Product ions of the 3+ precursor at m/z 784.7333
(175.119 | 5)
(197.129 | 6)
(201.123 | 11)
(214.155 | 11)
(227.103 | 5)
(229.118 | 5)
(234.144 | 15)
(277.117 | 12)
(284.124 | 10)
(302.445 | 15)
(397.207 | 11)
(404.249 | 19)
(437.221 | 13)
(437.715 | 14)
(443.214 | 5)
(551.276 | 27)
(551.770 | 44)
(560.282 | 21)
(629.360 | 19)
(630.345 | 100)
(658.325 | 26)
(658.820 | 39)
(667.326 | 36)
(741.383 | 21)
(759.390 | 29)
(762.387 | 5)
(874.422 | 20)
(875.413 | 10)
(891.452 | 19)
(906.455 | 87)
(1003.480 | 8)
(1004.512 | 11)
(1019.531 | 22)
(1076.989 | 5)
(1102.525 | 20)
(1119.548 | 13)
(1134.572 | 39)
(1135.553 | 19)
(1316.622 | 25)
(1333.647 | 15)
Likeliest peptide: QLVHHFEIDVDIFEPQ[Deamidated]GISK [95%]
Chemical formula: C108H162N26O33
Mass error: -0.7 ppm
Bonds covered: 11 of 19
Protein match: Inter-alpha-trypsin inhibitor heavy chain H1 (ITIH1, P19827)
Position in protein: 185-204
Organism: Homo sapiens
Observed mass: 2351.178 Da
Explained peaks: int(IS) 201.123 | a2 214.155 | int(EP) 227.103 | int(ID) 229.118 | y2 234.144 | int(FE) 277.117 | int(PQ[Deamidated]G) 284.124 | int(PQ[Deamidated]GI) 397.207 | y4 404.249 | b7-H2O^2+ 437.221 | b7-NH3^2+ 437.715 | int(IDVD) 443.214 | b9-H2O^2+ 551.276 | b9-NH3^2+ 551.770 | b9^2+ 560.282 | y6 630.345 | b11-H2O^2+ 658.325 | b11-NH3^2+ 658.820 | b11^2+ 667.326 | y7-H2O 741.383 | y7 759.390 | b7-NH3 874.422 | b7 891.452 | y8 906.455 | b17^2+ 1003.480 | b8 1004.512 | y9 1019.531 | b9-NH3 1102.525 | b9 1119.548 | y10 1134.572 | b11-NH3 1316.622 | b11 1333.647

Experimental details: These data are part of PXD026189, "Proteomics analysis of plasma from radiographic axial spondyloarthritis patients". Derived from Homo sapiens. Plasma proteomics of biologic-naive axial spondyloarthritis patients before and during treatment with the TNF inhibitor adalimumab, sampled at baseline, day 3-5, week 2 and week 14. Patients were classified as responders or non-responders by ASAS20 at week 14 to find markers of treatment effect and response. The sample: material: depleted plasma; treatment: adalimumab; clinical group: axial spondyloarthritis, responder. Digested with trypsin. MS used: Q Exactive HF.